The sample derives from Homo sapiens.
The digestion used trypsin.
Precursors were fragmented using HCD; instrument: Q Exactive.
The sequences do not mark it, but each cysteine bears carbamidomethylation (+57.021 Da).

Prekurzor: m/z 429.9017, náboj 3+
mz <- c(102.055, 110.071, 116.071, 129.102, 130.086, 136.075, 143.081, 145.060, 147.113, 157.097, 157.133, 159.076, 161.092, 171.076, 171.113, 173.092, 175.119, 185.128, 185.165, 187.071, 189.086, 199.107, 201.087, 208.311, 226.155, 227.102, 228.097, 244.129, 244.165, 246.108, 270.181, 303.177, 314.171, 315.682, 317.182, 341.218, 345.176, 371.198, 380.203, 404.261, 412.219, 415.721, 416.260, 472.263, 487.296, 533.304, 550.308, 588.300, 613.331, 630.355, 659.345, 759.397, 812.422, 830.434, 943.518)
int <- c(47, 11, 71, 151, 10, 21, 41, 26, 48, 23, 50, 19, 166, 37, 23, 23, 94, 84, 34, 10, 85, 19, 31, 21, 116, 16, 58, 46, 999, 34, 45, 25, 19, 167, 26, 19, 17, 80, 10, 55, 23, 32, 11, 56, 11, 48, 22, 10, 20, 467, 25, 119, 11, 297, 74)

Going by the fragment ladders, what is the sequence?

In neutral form, the 3+ precursor at m/z 429.9017 has a mass of 1286.683 Da.

y series (read from the C-terminus; start 19.018, water plus a proton):
y1 175.119: +156.101 = R
y3 404.261: +229.142 = a gap, perhaps K + T
y4 533.304: +129.043 = E
y5 630.355: +97.051 = P
y6 759.397: +129.042 = E
y7 830.434: +71.037 = A
y8 943.518: +113.084 = L/I
Remainder from the last y ion to MH+: 344.17 = an unassigned stretch

Start at 1.007 (a proton) and follow the b series from the N-terminus:
b2 189.086: +188.079 = a gap, perhaps G + M, or S + T
b3 246.108: +57.022 = G
b4 345.176: +99.068 = V

The steps fix [gap 188.079]GVLAEPE[gap 229.142]R, where a mass stands for residues that they leave open. Mass does not tell L from I, so L stands for either.

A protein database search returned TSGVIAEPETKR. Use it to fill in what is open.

The gap of 188.079 is TS, calculated 188.080.
The gap of 229.142 is TK, calculated 229.143.
Whole peptide: calculated 1286.683 Da, measured 1286.683.

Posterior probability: 99%
Peak labels: 630.355 -> y5; 830.434 -> y7; 315.682 -> y5²⁺; 161.092 -> a2; 129.102 -> internal GV-CO; 759.397 -> y6; 175.119 -> y1; 189.086 -> b2; 185.128 -> internal IA; 371.198 -> y6-H2O²⁺; 943.518 -> y8; 228.097 -> b3-H2O; 472.263 -> y8²⁺; 404.261 -> y3; 157.133 -> internal IA-CO; 533.304 -> y4; 102.055 -> imm E; 244.129 -> internal SGV; 270.181 -> internal GVI; 171.076 -> b2-H2O; 246.108 -> b3; 415.721 -> y7²⁺; 201.087 -> internal AE; 317.182 -> a4; 145.060 -> internal SG; 157.097 -> internal GV; 173.092 -> internal AE-CO; 550.308 -> y10²⁺; 613.331 -> y5-NH3; 341.218 -> internal GVIA; 314.171 -> internal IAE; 199.107 -> internal EP-CO; 345.176 -> b4; 227.102 -> internal EP; 812.422 -> y7-H2O; 380.203 -> y6²⁺